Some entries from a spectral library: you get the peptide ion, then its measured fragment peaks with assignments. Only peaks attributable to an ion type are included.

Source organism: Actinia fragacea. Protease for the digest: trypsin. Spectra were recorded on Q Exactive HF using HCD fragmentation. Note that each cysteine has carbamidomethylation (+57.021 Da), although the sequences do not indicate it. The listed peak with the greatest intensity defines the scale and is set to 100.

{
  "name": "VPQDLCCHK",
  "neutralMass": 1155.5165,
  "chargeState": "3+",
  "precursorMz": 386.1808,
  "peak_list": [[101.072, 17, "immonium Q"], [110.072, 62, "immonium H"], [129.103, 100, "y1-H2O"], [130.087, 48, "y1-NH3"], [133.043, 31, "immonium C(cam)"], [147.113, 77, "y1"], [198.124, 28, "internal PQ-CO"], [226.119, 61, "internal PQ"], [266.162, 26, "y2-H2O"], [284.172, 35, "y2"], [341.146, 58, "internal PQD"], [353.157, 97, "y8(3+)"], [359.162, 26, "y5(2+)"], [416.675, 20, "y6(2+)"], [444.202, 43, "y3"], [454.230, 16, "internal PQDL"], [471.700, 40, "y7-H2O(2+)"], [472.192, 84, "y7-NH3(2+)"], [480.705, 17, "y7(2+)"], [529.232, 41, "y8(2+)"], [604.233, 53, "y4"], [717.312, 27, "y5"], [832.345, 72, "y6"], [943.378, 30, "y7-NH3"], [960.400, 26, "y7"]]
}
Confidence: confident, 99%

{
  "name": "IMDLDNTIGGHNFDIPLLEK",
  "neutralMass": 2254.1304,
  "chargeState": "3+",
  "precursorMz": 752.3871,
  "peak_list": [[104.053, 11, "immonium M"], [129.103, 12, "y1-H2O"], [130.087, 9, "y1-NH3"], [147.113, 20, "y1"], [183.150, 7, "internal IP-CO"], [201.124, 10, "internal DL-CO"], [211.145, 12, "internal IP"], [217.137, 100, "a2"], [229.119, 7, "internal DL"], [245.132, 19, "b2"], [247.075, 9, "internal MD"], [258.145, 16, "y2-H2O"], [276.156, 18, "y2"], [324.229, 7, "internal IPL"], [360.159, 30, "b3"], [389.240, 20, "y3"], [453.271, 8, "internal PLLE"], [599.377, 59, "y5"], [670.354, 8, "y12(2+)"], [712.461, 15, "y6"], [726.895, 7, "y13(2+)"], [834.441, 9, "y15(2+)"], [891.955, 11, "y16(2+)"], [948.496, 7, "y17(2+)"], [1006.010, 18, "y18(2+)"], [1088.599, 10, "y9"], [1339.701, 21, "y12"]]
}
Confidence: confident, 99%